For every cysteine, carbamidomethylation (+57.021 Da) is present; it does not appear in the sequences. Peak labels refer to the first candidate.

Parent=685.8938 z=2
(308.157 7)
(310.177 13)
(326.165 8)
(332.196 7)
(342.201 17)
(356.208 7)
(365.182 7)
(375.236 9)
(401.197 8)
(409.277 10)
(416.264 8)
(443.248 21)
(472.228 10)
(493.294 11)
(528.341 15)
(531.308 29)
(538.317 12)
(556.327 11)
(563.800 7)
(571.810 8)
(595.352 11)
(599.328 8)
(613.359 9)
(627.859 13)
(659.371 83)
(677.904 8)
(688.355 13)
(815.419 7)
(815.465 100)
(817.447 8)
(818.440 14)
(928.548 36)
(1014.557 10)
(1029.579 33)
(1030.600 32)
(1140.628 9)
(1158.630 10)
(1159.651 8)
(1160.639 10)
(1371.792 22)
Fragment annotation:
342.20 → b3
443.25 → b4
528.34 → a5
531.31 → y5
538.32 → b5-18
556.33 → b5
595.35 → b6-18
613.36 → b6
627.86 → y12-17(2+)
659.37 → y6
815.47 → y8
928.55 → y9
1029.58 → y10
1140.63 → y11-18
1158.63 → y11
Sequence: VLETLGVQDVVAK, 99%
PTMs: none
Monoisotopic mass: 1369.7817 Da
Precursor mass error: -6.3 ppm
Share of listed intensity explained: 61%
Cleavages seen: 7 of 12

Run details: Organism(s): Caulobacter vibrioides NA1000. Sample conditions: strain: NA1000; medium: PYE. enzyme=trypsin. Instrument = timsTOF Pro.